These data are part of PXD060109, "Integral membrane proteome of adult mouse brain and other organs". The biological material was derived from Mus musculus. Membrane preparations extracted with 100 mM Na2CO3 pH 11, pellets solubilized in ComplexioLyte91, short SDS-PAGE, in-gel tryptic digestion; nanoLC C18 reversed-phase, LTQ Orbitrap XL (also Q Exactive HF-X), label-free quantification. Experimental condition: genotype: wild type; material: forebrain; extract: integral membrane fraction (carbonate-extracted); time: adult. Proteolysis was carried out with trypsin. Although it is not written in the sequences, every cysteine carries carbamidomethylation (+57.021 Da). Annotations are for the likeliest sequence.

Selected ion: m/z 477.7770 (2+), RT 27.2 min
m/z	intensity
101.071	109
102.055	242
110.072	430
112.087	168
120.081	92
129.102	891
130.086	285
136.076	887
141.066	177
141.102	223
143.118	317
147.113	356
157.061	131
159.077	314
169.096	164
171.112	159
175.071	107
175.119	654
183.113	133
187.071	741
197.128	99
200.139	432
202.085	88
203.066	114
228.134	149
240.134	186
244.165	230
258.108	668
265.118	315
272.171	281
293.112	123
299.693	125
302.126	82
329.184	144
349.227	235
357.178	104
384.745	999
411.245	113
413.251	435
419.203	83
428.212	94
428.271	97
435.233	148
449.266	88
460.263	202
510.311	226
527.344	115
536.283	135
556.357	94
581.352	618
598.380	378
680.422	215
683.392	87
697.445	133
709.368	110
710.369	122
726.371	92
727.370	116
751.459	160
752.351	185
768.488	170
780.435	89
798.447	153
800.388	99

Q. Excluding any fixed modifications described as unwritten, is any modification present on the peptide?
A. Negative.

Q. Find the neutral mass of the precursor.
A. That works out to 953.539 Da: (m/z − 1.00728) × 2.

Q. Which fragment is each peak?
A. 175.119 y1, 272.171 y2, 428.271 y3, 527.344 y4, 598.380 y5, 299.693 y5++, 697.445 y6, 349.227 y6++, 768.488 y7, 384.745 y7++, 449.266 y8++, 187.071 b2, 258.108 b3, 357.178 b4, 428.212 b5, 683.392 b7, 780.435 b8, 411.245 y3-NH3, 510.311 y4-NH3, 581.352 y5-NH3, 680.422 y6-NH3, 751.459 y7-NH3, 159.077 a2, 329.184 a4, 143.118 int AV-CO, 171.112 int AV, 102.055 imm. E, 112.087 imm. R-NH3

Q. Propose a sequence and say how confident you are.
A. GEAVAVRPR
Confidence: almost certain, 99%
Competing matches: none close

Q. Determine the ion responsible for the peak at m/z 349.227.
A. Identity of m/z 349.227: y6++ - the last 6 residues (VAVRPR), charge 2+.

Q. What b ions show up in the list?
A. b2, b3, b4, b5, b7 and b8.